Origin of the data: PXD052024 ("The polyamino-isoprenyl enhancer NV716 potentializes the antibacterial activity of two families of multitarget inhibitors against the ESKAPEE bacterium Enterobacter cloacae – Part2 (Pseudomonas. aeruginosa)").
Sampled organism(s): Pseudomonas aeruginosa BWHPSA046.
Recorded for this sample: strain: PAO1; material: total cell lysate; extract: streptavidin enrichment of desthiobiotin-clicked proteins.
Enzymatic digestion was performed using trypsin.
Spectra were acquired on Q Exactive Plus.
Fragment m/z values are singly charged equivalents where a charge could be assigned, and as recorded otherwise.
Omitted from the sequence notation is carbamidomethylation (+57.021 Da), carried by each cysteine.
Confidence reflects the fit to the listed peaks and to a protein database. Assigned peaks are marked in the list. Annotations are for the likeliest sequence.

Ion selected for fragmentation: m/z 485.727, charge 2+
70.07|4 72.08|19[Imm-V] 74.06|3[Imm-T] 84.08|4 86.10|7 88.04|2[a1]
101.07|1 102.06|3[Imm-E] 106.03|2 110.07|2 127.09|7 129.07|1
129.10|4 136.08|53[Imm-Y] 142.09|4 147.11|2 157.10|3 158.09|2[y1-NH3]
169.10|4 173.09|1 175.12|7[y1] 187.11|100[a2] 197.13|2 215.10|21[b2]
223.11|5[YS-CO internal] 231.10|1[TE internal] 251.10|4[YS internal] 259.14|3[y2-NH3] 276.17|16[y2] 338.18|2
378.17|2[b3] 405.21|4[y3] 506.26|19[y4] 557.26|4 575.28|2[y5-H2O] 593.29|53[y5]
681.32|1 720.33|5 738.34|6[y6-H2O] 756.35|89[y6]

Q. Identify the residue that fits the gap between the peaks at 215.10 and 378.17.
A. Difference 163.07, in line with tyrosine (Y) (residue mass 163.06).

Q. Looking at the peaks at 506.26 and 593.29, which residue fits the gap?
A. That is a gap of 87.03, so it matches serine (S) (residue mass 87.03).

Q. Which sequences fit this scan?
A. DVYSTETR
P(correct): 99%
Other possibilities: n/a

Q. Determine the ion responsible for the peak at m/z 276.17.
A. m/z 276.17 = y2; the last 2 residues (TR), charge 1+.